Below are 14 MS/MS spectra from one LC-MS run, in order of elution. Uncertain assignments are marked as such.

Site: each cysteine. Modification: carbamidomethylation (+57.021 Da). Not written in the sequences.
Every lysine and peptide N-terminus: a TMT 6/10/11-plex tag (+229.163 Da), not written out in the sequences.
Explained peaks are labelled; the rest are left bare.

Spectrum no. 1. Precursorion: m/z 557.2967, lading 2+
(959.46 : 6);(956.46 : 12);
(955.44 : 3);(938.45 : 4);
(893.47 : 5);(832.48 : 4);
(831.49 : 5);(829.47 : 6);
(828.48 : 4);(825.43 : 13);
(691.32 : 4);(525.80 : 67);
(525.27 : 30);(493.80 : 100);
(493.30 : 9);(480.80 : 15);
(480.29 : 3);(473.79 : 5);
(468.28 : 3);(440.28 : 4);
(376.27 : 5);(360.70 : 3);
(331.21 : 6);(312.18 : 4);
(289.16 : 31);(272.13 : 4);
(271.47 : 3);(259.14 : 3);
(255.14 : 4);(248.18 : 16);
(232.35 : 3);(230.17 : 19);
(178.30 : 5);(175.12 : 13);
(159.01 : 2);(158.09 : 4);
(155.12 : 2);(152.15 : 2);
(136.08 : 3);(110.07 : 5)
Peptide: not identified

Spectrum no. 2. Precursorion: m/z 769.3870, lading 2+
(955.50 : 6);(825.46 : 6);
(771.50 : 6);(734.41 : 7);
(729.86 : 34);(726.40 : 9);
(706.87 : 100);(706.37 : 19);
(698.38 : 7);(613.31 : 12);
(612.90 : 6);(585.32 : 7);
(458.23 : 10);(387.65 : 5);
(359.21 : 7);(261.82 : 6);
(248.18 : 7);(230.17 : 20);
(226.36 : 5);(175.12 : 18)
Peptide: unidentified

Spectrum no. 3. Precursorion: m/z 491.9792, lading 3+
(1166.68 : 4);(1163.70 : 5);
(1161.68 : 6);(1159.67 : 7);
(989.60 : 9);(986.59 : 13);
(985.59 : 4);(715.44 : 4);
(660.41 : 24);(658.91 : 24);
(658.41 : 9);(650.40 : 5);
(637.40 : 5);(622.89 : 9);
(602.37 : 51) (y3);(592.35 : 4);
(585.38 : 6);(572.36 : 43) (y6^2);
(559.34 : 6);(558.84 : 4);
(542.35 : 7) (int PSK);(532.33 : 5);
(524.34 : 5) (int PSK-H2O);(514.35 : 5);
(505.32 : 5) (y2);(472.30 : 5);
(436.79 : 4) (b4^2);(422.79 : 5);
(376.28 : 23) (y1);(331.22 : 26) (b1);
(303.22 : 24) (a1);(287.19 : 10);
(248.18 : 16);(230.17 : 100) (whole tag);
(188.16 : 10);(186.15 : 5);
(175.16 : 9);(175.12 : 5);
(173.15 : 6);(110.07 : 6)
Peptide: TPSKPEK, probability 0.70

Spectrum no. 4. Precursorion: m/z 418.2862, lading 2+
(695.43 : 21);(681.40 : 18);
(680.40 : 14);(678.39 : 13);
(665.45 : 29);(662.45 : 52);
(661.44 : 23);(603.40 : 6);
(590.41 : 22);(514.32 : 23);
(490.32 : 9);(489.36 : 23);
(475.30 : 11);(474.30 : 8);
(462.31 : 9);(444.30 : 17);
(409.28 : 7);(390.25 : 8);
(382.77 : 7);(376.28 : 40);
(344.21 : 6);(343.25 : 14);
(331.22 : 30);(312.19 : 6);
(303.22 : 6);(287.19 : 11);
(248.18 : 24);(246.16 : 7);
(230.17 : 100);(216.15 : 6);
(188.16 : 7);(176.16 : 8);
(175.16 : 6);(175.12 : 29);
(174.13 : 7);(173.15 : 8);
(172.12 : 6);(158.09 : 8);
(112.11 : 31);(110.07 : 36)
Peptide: none found

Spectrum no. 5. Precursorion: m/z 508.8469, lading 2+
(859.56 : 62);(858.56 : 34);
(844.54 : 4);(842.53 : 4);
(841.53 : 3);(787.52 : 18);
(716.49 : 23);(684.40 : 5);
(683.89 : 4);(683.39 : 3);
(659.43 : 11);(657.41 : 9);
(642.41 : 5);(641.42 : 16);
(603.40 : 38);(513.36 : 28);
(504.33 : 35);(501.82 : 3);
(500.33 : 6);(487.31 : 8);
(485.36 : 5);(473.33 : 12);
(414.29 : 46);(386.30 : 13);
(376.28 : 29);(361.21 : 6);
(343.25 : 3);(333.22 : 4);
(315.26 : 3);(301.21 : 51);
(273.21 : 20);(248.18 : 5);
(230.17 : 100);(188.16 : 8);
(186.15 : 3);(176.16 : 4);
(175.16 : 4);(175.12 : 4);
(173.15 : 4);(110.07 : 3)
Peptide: unidentified

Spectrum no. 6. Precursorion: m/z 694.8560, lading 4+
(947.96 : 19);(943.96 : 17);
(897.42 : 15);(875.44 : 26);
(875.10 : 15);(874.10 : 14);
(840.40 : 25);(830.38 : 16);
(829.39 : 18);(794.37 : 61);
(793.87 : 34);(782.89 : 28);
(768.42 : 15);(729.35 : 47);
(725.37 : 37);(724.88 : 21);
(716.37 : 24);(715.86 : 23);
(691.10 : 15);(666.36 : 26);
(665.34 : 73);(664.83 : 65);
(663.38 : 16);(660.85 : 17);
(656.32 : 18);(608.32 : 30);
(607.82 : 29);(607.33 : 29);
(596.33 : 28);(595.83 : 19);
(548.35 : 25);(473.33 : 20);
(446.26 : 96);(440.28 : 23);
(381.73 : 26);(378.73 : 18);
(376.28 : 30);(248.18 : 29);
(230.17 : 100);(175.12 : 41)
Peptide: no peptide assigned

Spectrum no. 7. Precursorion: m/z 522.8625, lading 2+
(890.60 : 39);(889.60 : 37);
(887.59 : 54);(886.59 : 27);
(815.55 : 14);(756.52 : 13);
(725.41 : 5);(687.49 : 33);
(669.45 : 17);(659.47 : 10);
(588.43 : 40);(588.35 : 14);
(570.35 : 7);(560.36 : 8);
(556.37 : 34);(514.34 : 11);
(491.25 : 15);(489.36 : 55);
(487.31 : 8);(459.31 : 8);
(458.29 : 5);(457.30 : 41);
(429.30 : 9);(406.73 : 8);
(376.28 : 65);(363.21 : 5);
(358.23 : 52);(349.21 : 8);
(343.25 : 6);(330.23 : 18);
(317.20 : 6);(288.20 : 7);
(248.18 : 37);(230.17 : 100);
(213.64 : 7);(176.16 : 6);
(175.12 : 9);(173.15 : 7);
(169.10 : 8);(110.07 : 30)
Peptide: no reliable match

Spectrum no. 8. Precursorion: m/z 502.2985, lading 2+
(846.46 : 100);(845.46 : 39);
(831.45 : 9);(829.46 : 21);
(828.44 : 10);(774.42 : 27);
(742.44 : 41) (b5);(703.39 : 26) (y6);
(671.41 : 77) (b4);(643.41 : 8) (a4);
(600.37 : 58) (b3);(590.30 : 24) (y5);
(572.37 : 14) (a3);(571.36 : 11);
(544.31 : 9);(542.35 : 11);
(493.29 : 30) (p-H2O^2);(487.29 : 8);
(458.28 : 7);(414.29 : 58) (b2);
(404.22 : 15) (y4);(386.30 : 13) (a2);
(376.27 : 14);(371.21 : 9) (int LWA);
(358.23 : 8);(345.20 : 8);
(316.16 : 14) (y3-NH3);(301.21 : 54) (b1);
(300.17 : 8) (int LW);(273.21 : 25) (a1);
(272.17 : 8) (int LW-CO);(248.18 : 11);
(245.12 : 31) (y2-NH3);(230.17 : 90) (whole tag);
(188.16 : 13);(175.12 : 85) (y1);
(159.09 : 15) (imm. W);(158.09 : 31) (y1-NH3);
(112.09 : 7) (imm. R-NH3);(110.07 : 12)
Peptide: ALWAASR, probability 0.90
Molecular formula: C43[13C]4H75N12[15N]O11

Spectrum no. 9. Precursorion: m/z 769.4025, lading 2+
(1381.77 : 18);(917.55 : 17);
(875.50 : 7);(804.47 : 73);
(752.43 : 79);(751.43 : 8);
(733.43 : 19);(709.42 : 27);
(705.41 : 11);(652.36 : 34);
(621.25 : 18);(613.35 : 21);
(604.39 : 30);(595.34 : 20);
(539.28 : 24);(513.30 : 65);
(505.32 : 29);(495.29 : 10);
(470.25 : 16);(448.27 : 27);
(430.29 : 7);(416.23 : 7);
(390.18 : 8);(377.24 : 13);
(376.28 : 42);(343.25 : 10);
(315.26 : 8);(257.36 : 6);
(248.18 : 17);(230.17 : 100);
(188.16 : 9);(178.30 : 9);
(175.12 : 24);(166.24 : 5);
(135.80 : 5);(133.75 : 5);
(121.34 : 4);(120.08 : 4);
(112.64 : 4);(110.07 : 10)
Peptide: no confident match

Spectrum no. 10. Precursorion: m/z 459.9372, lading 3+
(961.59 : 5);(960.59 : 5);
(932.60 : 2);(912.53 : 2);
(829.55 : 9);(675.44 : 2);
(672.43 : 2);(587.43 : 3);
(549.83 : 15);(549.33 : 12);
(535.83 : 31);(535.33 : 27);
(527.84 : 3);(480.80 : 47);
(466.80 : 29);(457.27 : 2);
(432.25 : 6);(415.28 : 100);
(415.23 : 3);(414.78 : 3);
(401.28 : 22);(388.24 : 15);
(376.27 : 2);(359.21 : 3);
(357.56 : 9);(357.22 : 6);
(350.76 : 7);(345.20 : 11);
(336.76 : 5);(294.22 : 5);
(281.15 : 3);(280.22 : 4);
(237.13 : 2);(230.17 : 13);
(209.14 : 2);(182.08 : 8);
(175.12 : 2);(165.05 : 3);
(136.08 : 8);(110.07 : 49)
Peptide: no reliable match

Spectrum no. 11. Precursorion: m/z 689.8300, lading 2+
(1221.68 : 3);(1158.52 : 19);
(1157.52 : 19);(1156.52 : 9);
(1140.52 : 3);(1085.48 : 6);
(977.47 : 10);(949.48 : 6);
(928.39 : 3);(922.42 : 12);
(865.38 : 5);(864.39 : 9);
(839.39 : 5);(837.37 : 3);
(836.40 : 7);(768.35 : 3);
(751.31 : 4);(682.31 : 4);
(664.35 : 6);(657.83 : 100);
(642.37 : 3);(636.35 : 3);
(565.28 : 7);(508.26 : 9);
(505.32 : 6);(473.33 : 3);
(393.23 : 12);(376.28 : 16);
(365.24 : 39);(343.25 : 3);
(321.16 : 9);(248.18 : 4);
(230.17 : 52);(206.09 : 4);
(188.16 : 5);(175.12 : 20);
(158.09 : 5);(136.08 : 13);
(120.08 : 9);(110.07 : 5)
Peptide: unassigned

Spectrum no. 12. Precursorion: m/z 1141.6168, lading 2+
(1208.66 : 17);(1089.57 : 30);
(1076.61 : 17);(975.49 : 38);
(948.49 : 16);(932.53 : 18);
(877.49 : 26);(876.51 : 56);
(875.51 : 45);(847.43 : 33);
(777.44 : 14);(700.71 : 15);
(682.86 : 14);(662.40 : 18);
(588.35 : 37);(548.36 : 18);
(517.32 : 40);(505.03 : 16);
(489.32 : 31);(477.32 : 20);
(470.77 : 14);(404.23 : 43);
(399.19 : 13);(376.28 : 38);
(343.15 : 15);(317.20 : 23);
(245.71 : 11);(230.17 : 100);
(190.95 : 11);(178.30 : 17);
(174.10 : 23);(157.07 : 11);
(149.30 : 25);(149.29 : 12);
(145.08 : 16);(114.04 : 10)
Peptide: not identified

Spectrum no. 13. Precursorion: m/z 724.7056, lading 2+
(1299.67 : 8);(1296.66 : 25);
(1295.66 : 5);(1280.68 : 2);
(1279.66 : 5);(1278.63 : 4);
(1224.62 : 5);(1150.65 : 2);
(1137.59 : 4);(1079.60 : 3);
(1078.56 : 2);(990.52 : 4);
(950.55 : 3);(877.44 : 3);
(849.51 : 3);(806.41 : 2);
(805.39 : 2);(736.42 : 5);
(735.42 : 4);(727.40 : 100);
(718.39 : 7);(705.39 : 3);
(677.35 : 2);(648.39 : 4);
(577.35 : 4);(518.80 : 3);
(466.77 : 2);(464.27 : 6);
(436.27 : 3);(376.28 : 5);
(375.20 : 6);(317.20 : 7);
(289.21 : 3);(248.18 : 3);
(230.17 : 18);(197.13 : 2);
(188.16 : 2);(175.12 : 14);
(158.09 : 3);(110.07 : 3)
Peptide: not identified

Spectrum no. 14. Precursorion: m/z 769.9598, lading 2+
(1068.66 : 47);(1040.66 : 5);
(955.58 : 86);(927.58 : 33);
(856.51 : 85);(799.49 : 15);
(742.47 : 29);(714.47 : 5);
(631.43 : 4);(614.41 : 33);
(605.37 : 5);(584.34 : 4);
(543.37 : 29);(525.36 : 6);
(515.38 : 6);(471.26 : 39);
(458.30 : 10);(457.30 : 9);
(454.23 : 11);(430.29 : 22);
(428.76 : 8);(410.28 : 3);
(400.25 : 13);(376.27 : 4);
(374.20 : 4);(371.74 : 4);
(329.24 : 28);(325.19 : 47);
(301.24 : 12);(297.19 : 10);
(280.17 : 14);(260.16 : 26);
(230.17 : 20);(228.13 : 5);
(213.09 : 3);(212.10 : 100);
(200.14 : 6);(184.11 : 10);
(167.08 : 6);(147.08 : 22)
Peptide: unknown

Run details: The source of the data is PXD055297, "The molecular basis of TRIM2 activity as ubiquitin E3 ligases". The study covers Homo sapiens and Mus musculus. Sample details: method: TMT isobaric labelling, high pH reversed-phase fractionation, nanoLC-MS/MS DDA; fraction: fraction 3. Proteolytic enzyme: trypsin. The data were collected using HCD fragmentation.